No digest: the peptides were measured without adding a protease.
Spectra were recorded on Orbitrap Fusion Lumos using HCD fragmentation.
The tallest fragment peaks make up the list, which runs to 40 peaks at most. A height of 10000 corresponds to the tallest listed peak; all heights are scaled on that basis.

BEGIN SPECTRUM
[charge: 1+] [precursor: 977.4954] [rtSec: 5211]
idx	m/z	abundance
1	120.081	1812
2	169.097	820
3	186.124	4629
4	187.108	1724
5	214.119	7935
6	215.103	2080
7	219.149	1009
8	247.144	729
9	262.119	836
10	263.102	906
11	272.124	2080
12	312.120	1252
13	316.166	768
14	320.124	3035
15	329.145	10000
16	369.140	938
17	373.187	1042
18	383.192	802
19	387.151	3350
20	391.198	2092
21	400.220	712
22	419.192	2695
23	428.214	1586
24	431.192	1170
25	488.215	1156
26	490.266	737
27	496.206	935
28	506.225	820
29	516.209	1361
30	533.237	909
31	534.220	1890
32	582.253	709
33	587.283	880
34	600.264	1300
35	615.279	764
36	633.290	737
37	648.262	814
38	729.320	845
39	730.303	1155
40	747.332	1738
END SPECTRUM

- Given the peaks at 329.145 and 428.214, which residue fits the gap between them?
  It works out to 99.069, which fits valine (V) (residue mass 99.068).

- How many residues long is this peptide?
  Length: 9 residues.

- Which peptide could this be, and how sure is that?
  NVDVGDFVL (very strong)

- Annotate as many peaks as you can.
  * 120.081 = F immonium
* 186.124 = a2
* 187.108 = VD-CO internal
* 214.119 = b2
* 215.103 = VD internal
* 219.149 = FV-CO internal
* 247.144 = FV internal
* 263.102 = DF internal
* 272.124 = DVG internal
* 320.124 = GDF internal
* 329.145 = b3
* 387.151 = DVGD internal
* 400.220 = a4
* 419.192 = VGDF internal
* 428.214 = b4
* 582.253 = b6-H2O
* 600.264 = b6
* 729.320 = b7-H2O
* 730.303 = b7-NH3
* 747.332 = b7

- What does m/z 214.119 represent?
  The peak at m/z 214.119 is the ion b2, which here means the first 2 residues (NV), charge 1+.

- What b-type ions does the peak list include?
  b2, b3, b4, b6 and b7.